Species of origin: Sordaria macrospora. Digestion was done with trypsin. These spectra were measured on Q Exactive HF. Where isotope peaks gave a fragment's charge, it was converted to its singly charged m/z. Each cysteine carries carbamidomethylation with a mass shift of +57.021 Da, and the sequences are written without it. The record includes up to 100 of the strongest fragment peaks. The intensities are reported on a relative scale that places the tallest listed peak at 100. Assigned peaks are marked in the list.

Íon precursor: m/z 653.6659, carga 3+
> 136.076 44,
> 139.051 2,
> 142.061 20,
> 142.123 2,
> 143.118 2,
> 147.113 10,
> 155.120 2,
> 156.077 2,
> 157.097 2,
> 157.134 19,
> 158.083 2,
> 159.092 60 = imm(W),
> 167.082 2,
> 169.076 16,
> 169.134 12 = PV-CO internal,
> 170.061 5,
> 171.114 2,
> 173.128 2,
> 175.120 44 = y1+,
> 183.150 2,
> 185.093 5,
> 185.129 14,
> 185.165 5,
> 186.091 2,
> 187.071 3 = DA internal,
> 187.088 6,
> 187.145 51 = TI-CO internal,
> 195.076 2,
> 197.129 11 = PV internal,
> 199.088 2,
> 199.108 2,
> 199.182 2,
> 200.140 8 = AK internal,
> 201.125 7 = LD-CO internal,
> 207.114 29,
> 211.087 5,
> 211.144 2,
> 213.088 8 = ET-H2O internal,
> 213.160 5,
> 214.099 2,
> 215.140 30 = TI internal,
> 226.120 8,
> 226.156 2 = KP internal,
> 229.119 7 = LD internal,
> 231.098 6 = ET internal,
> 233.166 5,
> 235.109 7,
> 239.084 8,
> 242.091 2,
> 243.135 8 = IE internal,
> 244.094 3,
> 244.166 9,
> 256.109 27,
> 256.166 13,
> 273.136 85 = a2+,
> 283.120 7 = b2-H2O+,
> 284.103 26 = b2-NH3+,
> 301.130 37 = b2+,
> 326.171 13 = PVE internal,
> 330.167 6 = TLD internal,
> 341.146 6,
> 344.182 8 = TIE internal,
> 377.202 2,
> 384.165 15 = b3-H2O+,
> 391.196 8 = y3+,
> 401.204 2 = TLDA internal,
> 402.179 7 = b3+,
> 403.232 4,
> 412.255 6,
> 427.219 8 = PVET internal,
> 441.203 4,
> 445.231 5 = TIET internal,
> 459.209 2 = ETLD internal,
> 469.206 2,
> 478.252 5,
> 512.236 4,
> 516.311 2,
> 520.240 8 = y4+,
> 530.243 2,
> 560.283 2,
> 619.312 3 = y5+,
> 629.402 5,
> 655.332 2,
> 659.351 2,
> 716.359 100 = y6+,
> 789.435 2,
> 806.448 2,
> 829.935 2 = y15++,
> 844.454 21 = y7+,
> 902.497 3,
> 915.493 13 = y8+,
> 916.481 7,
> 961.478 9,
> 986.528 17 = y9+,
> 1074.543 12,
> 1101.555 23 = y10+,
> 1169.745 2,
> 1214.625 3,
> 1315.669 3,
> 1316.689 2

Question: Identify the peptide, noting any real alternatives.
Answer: NWTIETLDAAKPVETDR
Certainty: near certain